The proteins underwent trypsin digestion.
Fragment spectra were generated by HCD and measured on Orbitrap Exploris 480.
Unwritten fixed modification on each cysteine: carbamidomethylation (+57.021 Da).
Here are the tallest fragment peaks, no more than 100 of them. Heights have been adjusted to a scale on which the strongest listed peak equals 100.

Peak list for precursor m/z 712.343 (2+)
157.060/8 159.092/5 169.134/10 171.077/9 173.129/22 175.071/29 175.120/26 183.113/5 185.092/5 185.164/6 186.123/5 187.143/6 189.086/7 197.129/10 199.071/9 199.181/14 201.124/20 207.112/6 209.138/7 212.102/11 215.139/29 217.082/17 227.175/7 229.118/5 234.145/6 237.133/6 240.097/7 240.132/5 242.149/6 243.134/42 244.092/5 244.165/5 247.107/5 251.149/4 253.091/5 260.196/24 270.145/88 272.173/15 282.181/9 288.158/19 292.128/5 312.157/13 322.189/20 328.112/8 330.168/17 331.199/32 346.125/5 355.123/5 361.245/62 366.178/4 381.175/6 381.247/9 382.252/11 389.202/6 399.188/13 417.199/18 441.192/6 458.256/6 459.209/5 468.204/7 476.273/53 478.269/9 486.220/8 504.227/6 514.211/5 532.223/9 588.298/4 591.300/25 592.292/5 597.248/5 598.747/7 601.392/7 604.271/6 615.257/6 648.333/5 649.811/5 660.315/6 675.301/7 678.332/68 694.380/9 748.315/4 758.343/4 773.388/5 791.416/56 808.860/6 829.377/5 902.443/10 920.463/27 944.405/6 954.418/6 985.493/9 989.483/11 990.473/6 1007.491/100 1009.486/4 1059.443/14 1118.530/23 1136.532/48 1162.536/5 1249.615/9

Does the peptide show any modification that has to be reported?
Yes, namely deamidation on N10.

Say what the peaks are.
1007.491: y9, 270.145: b3-H2O, 678.332: y6, 361.245: y3, 791.416: y7, 476.273: y4, 1136.532: y10, 243.134: internal-LE, 175.071: b2, 215.139: internal-TL, 920.463: y8, 591.300: y5, 260.196: y2, 1118.530: y10-H2O, 173.129: internal-SL-CO, 201.124: internal-SL, 288.158: b3, 417.199: b4, 217.082: internal-ES, 330.168: internal-SLE, 399.188: b4-H2O, 312.157: internal-SLE-H2O, 989.483: y9-H2O, 902.443: y8-H2O, 197.129: internal-TL-H2O, 199.071: internal-ES-H2O, 1249.615: y11, 328.112: internal-ESE-H2O, 157.060: b2-H2O, 486.220: b5-H2O, 189.086: internal-ES-CO, 660.315: y6-H2O, 187.143: internal-TL-CO, 990.473: y9-NH3, 389.202: a4, 504.227: b5, 615.257: b6-H2O, 458.256: y4-H2O, 183.113: internal-SL-H2O, 459.209: internal-LESE, 346.125: internal-ESE

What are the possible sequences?
SSLESELSDN[Deamidated]TLK
Match probability: 99%
Next best: none

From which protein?
Vitelline membrane protein P90 (vmp90, R4I4E8), residues 333 to 345.